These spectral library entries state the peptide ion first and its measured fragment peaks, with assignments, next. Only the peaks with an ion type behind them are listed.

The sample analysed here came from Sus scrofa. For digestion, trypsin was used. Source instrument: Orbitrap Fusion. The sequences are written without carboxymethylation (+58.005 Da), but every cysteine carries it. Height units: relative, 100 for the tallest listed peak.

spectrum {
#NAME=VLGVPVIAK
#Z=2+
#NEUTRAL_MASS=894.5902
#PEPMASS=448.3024
- 129.10 / 7 y1-18
- 130.09 / 2 y1-17
- 143.12 / 1 int. LG-28
- 147.11 / 7 y1
- 169.13 / 7 int. VP-28
- 171.11 / 2 int. LG
- 185.16 / 100 a2
- 197.13 / 14 int. VP
- 213.16 / 28 b2
- 218.15 / 7 y2
- 254.15 / 3 int. GVP
- 264.18 / 2 y5(2+)
- 270.18 / 20 b3
- 296.20 / 1 int. VPV
- 310.21 / 15 int. PVI
- 313.22 / 1 y3-18
- 313.72 / 1 y6(2+)
- 331.23 / 18 y3
- 353.22 / 9 int. GVPV
- 367.23 / 6 int. LGVP
- 381.25 / 9 int. PVIA
- 398.77 / 2 y8(2+)
- 430.30 / 2 y4
- 438.31 / 3 a5
- 466.30 / 13 b5
- 527.36 / 73 y5
- 626.42 / 3 y6
- 683.45 / 80 y7
- 796.53 / 15 y8
}
How sure: secure, 99%

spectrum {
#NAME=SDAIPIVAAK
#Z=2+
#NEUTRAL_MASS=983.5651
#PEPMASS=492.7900
- 129.10 / 3 y1-18
- 130.09 / 1 y1-17
- 147.11 / 3 y1
- 157.13 / 6 int. AI-28
- 175.07 / 8 a2
- 183.15 / 5 int. IP-28
- 185.13 / 2 int. AI
- 203.07 / 24 b2
- 211.14 / 6 int. IP
- 218.15 / 2 y2
- 246.11 / 3 a3
- 256.09 / 2 b3-18
- 274.10 / 68 b3
- 282.18 / 1 int. AIP
- 289.19 / 9 y3
- 299.70 / 7 y6(2+)
- 310.21 / 7 int. PIV
- 359.19 / 8 a4
- 381.25 / 9 int. PIVA
- 387.19 / 4 b4
- 388.26 / 10 y4
- 452.29 / 9 int. PIVAA
- 501.34 / 2 y5
- 598.39 / 100 y6
- 711.48 / 7 y7
- 782.51 / 10 y8
}
How sure: secure, 99%

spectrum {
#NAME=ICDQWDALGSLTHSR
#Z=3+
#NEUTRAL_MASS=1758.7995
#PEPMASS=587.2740
- 159.09 / 8 immonium W
- 173.13 / 3 int. SL-28
- 175.12 / 6 y1
- 201.12 / 3 int. SL
- 244.09 / 14 int. DQ
- 247.11 / 48 a2
- 250.63 / 2 y4(2+)
- 262.15 / 9 y2
- 275.11 / 21 b2
- 277.05 / 4 int. CD
- 300.15 / 2 int. DAL
- 302.11 / 3 int. WD
- 307.18 / 3 y5(2+)
- 350.69 / 4 y6(2+)
- 370.20 / 2 y7-18(2+)
- 373.15 / 6 int. WDA
- 379.20 / 11 y7(2+)
- 390.13 / 6 b3
- 399.21 / 12 y3
- 405.11 / 14 int. CDQ
- 430.17 / 4 int. DQW
- 435.74 / 9 y8(2+)
- 471.26 / 7 y9(2+)
- 500.26 / 24 y4
- 518.19 / 6 b4
- 519.77 / 2 y10-18(2+)
- 528.78 / 10 y10(2+)
- 545.20 / 5 int. DQWD
- 591.19 / 5 int. CDQW
- 612.82 / 2 y11-18(2+)
- 621.82 / 17 y11(2+)
- 676.84 / 7 y12-18(2+)
- 677.34 / 18 y12-17(2+)
- 685.85 / 7 y12(2+)
- 700.37 / 20 y6
- 704.27 / 3 b5
- 734.35 / 4 y13-18(2+)
- 734.85 / 5 y13-18(2+) M+1
- 739.39 / 4 y7-18
- 740.37 / 5 y7-17
- 743.36 / 26 y13(2+)
- 757.40 / 100 y7
- 814.87 / 7 y14-18(2+)
- 815.36 / 9 y14-17(2+)
- 819.30 / 6 b6
- 823.87 / 41 y14(2+)
- 852.47 / 2 y8-18
- 870.48 / 35 y8
- 872.33 / 3 b7-18
- 890.33 / 9 b7
- 923.50 / 2 y9-18
- 941.52 / 30 y9
- 1038.53 / 2 y10-18
- 1056.54 / 32 y10
- 1242.62 / 17 y11
}
How sure: secure, 99%

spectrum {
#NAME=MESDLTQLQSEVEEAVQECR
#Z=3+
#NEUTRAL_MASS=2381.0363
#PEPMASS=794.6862
- 175.12 / 9 y1
- 199.07 / 6 int. ES-18
- 201.12 / 9 int. DL-28
- 214.15 / 21 int. QL-28
- 217.08 / 8 int. ES
- 229.12 / 10 int. DL
- 233.09 / 9 y3(2+)
- 242.15 / 27 int. QL
- 259.09 / 7 int. EE
- 261.09 / 15 b2
- 316.15 / 7 int. SDL
- 330.13 / 6 int. EEA
- 336.13 / 22 y2
- 357.17 / 6 int. VQE
- 358.16 / 7 int. EVE
- 445.19 / 8 int. ESDL
- 463.15 / 10 b4
- 465.18 / 28 y3
- 575.23 / 8 y4-18
- 593.24 / 71 y4
- 659.28 / 10 b6-18
- 677.28 / 15 b6
- 692.30 / 62 y5
- 723.81 / 5 y12-18(2+)
- 746.32 / 6 y6-17
- 763.34 / 59 y6
- 805.34 / 29 b7
- 892.38 / 59 y7
- 900.42 / 9 b8-18
- 918.42 / 21 b8
- 1021.43 / 100 y8
- 1028.47 / 5 b9-18
- 1046.48 / 17 b9
- 1120.49 / 45 y9
- 1133.52 / 7 b10
- 1244.55 / 9 b11-18
- 1249.54 / 12 y10
- 1262.56 / 14 b11
- 1318.57 / 5 y11-18
- 1336.57 / 43 y11
- 1361.63 / 4 b12
}
How sure: secure, 99%

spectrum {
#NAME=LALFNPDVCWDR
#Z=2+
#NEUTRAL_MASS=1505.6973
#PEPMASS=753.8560
- 157.13 / 13 a2
- 175.12 / 9 y1
- 185.13 / 23 b2
- 213.09 / 12 int. PD
- 233.16 / 7 int. LF-28
- 261.16 / 7 int. LF
- 262.12 / 5 int. FN
- 298.21 / 17 b3
- 375.20 / 5 int. LFN
- 474.70 / 9 y7(2+)
- 531.72 / 9 y8(2+)
- 637.24 / 9 y4
- 736.31 / 14 y5
- 851.33 / 7 y6
- 948.39 / 100 y7
- 1062.43 / 44 y8
- 1209.50 / 30 y9
}
How sure: secure, 99%